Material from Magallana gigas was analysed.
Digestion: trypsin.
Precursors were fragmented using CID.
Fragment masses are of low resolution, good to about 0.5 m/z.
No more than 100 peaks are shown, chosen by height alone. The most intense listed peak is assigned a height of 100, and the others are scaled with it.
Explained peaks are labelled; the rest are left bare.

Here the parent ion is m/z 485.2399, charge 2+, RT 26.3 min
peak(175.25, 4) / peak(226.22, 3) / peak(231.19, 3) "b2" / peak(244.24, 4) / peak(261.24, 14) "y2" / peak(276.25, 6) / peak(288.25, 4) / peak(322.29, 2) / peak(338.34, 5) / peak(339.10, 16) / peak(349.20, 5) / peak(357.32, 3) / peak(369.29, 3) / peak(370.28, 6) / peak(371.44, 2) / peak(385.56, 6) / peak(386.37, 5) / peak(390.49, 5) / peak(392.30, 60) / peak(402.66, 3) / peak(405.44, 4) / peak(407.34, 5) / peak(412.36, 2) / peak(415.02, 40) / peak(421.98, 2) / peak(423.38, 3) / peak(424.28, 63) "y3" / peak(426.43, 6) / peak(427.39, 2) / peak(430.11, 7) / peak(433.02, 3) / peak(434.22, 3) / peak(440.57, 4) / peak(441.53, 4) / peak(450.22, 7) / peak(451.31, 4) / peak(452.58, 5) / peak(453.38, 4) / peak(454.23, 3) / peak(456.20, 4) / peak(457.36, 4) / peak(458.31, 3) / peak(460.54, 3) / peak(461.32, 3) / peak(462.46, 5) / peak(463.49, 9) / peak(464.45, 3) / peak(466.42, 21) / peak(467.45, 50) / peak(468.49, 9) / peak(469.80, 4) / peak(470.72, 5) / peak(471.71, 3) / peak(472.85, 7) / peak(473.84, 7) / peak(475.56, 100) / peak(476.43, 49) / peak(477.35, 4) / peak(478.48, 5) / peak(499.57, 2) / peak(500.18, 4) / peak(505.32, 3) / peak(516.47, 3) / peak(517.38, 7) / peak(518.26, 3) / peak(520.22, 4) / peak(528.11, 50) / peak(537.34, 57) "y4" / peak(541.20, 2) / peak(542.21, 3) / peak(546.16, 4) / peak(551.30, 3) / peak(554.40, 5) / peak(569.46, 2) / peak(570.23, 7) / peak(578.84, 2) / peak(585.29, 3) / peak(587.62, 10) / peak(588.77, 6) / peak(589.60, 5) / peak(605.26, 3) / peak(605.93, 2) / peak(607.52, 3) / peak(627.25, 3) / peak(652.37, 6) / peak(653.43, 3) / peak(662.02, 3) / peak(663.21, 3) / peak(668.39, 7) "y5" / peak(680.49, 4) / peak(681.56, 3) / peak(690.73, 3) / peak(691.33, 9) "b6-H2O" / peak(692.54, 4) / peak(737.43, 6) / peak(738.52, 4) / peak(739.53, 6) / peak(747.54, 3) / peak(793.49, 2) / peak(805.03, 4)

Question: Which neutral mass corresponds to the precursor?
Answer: Taking the proton mass 1.00728 off the m/z and then multiplying by 2 gives 968.465 Da.

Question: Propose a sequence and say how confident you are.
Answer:
  ETAMLYNK | 95%

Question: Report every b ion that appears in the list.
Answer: b2.

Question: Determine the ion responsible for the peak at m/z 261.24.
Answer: For m/z 261.24, the assignment is y2: the last 2 residues (NK), charge 1+.